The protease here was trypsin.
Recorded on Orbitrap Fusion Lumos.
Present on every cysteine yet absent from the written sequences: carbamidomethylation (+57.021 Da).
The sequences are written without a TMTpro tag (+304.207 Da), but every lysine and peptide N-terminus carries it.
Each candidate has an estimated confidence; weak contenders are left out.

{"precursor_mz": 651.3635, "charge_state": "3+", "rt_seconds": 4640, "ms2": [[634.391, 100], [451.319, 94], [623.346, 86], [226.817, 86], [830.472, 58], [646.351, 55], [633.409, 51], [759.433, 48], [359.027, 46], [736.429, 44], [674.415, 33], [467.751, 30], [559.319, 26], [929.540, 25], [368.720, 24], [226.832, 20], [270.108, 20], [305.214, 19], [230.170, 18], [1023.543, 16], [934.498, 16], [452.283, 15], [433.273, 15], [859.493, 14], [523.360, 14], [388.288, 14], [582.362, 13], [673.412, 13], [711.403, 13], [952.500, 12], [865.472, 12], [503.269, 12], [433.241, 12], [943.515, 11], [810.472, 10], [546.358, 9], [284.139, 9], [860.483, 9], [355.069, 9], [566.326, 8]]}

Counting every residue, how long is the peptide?
Residue count: 16.

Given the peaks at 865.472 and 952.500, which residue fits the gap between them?
Difference 87.028, in line with serine (S) (residue mass 87.032).

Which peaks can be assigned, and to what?
559.32  y5
646.35  y6 +S
759.43  y7 +I
830.47  y8 +A
929.54  y9 +V
452.28  b1 +F
566.33  b2 +N
623.35  b3 +G
736.43  b4 +L
865.47  b5 +E
952.50  b6 +S
1023.54  b7 +A
934.50  b6-H2O
305.21  intact tag

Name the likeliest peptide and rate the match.
FNGLESAVAISPTSVR (0.99)